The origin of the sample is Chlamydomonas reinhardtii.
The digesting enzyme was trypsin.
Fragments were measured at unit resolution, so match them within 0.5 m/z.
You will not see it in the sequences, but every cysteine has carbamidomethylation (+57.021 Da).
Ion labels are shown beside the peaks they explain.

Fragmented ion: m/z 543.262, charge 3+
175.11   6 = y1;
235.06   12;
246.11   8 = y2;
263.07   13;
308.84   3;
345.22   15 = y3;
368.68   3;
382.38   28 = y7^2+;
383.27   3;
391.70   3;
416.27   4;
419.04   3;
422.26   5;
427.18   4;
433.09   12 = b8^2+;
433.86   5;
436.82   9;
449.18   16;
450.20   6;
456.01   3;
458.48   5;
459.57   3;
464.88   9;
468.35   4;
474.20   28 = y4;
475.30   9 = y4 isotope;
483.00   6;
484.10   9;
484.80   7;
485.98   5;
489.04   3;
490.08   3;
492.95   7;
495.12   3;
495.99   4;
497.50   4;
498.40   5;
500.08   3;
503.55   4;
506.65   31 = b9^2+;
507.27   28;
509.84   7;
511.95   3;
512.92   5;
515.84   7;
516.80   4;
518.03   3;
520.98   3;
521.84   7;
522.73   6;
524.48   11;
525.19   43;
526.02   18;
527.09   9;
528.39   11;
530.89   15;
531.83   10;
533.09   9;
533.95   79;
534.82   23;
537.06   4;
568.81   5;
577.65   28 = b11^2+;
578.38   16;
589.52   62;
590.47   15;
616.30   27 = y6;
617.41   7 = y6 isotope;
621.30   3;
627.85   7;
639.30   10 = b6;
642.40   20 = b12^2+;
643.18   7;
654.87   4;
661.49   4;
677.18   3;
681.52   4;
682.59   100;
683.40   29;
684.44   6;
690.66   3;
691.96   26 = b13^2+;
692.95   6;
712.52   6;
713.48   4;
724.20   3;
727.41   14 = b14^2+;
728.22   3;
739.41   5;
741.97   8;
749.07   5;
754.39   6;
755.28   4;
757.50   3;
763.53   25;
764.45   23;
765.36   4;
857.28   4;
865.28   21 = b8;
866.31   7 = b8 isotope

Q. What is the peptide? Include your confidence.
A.
- SHLADDPEFAAEVAR | 99%

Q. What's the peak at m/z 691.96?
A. The m/z 691.96 peak is b13^2+, meaning the first 13 residues (SHLADDPEFAAEV), charge 2+.

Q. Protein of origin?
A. Sec20 C-terminal domain-containing protein (CHLRE_02g090650v5, A0A2K3E180), residues 1325 to 1339.